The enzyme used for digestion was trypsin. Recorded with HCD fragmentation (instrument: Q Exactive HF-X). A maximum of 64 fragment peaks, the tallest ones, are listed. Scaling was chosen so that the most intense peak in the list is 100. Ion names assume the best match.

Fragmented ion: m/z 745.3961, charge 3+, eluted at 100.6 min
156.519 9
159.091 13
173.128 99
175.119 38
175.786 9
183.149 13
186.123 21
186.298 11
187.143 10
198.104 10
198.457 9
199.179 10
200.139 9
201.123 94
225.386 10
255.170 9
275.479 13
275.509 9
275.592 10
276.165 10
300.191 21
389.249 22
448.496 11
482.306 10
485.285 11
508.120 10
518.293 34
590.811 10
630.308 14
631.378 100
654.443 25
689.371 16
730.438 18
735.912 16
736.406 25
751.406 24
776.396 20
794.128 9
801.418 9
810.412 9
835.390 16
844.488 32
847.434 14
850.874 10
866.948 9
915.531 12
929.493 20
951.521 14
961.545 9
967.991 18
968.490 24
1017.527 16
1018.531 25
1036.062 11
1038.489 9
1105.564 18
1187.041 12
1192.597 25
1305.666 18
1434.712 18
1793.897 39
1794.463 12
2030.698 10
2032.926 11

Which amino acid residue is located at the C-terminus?
Arginine, i.e. R.

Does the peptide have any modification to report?
None to report.

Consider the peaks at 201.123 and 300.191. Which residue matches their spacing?
The gap amounts to 99.068; the matching residue is valine (V) at residue mass 99.068.

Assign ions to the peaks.
y1 (175.12), y2 (276.17), y3 (389.25), y4 (518.29), y5 (631.38), y6 (730.44), y7 (844.49), y8 (915.53), y9 (1018.53), y10 (1105.56), y11 (1192.60), y12 (1305.67), y13 (1434.71), y18²⁺ (967.99), y19²⁺ (1017.53), b2 (201.12), b3 (300.19), b9 (929.49), y3-H2O²⁺ (186.12), y15-H2O²⁺ (801.42), a2 (173.13), y18²⁺ iso1 (968.49)

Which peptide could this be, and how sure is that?
1) SLVSDIGKELSSCANVLELTR - 99%

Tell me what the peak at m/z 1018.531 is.
That's y9 at m/z 1018.531, in other words the last 9 residues (CANVLELTR), charge 1+.

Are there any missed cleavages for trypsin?
It contains 1, located after K8.

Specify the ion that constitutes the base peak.
The signal at m/z 631.378 corresponds to y5, namely the last 5 residues (LELTR), charge 1+.

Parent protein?
Pseudouridylate synthase TRUB1 (TRUB1, Q8WWH5), residues 257 to 277.